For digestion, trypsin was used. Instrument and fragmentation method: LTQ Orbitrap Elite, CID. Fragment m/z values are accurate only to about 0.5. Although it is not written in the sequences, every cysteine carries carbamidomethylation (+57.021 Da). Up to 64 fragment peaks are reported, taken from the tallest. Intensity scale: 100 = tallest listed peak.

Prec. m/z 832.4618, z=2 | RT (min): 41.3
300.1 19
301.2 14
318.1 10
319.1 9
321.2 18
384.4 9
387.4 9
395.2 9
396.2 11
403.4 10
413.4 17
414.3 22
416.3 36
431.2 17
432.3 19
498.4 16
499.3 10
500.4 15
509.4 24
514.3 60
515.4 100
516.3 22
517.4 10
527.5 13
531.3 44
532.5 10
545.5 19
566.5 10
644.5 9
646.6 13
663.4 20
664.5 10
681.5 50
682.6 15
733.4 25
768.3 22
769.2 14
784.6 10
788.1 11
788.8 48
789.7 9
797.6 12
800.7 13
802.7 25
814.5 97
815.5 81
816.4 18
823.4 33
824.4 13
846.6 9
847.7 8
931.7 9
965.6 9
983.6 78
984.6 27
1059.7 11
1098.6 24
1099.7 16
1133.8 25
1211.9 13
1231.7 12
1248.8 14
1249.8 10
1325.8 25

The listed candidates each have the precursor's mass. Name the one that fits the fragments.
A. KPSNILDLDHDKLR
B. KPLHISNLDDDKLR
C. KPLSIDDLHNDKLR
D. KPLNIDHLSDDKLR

D, namely KPLNIDHLSDDKLR. Number of matched b and y ions: 7 for A, 9 for B, 8 for C and 17 for D.

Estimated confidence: 99%
Annotation: y8 (983.6), y4-NH3 (514.3), b6 (681.5), y4 (531.3), y3 (416.3), prec-H2O 2+ (823.4), y8 isotope (984.6), b10 (1133.8), y11 (1325.8), y6 (733.4), y9 (1098.6), b6-H2O or y11 2+ (663.4), b3-H2O (321.2), y9 isotope (1099.7), b6 isotope (682.6), b11 (1248.8), y5 (646.6), y10 (1211.9), b5 (566.5), b11 isotope (1249.8), y4 isotope (532.5), b8 (931.7), y8-H2O (965.6), y7 (846.6)